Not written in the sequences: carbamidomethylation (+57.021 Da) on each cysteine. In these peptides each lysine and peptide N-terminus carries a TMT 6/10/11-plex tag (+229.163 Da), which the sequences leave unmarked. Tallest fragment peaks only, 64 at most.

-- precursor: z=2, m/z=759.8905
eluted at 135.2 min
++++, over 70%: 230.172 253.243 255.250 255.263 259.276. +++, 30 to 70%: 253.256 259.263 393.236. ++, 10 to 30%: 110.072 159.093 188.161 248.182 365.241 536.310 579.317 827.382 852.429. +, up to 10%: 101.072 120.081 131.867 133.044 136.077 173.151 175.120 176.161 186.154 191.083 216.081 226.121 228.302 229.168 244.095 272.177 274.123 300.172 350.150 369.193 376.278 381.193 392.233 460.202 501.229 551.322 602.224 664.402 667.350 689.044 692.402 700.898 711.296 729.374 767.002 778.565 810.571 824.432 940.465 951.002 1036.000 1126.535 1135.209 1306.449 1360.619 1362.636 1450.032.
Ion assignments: {"376.278": "y1 +K", "536.310": "y2 +C", "667.350": "y3 +M", "827.382": "y4 +C", "940.465": "y5 +L", "393.236": "b1 +Y", "579.317": "b2 +W", "692.402": "b3 +L", "852.429": "b4 +C", "365.241": "a1", "551.322": "a2", "664.402": "a3", "824.432": "a4", "460.202": "WLC internal", "133.044": "imm. C(cam)", "136.077": "imm. Y", "159.093": "imm. W", "230.172": "whole tag"}
Possible identities:
1. YWLCMCK, confident, 99%
Modified residues: only the fixed ones; Theoretical neutral mass: 1517.7599 Da; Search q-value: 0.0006; Protein: Iron-binding zinc finger CDGSH type domain-containing protein (MGAL_10B089103, A0A8B6GLU3); Species: Mytilus galloprovincialis; Residues the ladder does not order: none

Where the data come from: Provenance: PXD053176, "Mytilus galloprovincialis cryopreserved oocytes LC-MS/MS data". Sample from Mytilus galloprovincialis. Sample details: material: oocytes; multiplexed conditions: seawater control, DMSO 1.5 M, ethylene glycol 1.5 M, each cryoprotectant with flash freezing or monitored slow freezing; fraction: 8. Digestion protease: trypsin. Instrument of acquisition: LTQ Orbitrap Elite.